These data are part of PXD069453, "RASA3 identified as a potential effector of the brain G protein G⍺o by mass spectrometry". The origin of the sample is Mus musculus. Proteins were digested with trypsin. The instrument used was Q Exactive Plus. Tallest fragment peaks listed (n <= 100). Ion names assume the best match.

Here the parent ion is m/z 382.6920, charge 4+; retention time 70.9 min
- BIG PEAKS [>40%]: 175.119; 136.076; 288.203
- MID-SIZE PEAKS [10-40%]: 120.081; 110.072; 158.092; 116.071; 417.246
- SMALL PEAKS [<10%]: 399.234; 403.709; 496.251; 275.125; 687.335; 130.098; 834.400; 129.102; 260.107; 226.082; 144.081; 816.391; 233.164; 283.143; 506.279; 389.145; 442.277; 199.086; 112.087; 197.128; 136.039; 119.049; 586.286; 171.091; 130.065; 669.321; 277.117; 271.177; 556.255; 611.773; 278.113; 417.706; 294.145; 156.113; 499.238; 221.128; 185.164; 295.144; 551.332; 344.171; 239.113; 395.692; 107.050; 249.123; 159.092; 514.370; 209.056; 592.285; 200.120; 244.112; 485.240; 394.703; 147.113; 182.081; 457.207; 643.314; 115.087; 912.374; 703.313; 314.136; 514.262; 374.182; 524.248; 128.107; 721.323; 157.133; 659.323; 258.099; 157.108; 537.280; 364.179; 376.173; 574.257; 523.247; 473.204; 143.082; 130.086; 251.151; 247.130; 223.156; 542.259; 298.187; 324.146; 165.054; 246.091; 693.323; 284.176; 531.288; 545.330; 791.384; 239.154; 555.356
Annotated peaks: y1 +R (175.119), y2 +L (288.203), y3 +E (417.246), y4 +N (531.288), b5 (687.335), b5^2 (344.171), b6 +F (834.400), b6^2 (417.706), b7^2 +Y (499.238), b8^2 +N (556.255), y1-18 (157.108), y1-17 (158.092), y2-17 (271.177), y3-18 (399.234), y3-18^2 (200.120), y4-17 (514.262), b5-18 (669.321), b6-18 (816.391), b9-18^2 (611.773), internal HH-28 (247.130), internal HH (275.125), internal YN (278.113), internal WH (324.146), Imm-H (110.072), Imm-R-17 (112.087), Imm-F (120.081), Imm-Y (136.076), Imm-W (159.092)
Call: (+26)-IWHHSFYNELR - high, 85%; else other - very low, 15%
Modified residues: an acetaldehyde adduct on the N-terminus
Precursor error: -2.0 ppm
Intensity explained: 62%
Backbone bonds with an ion: 6 of 10
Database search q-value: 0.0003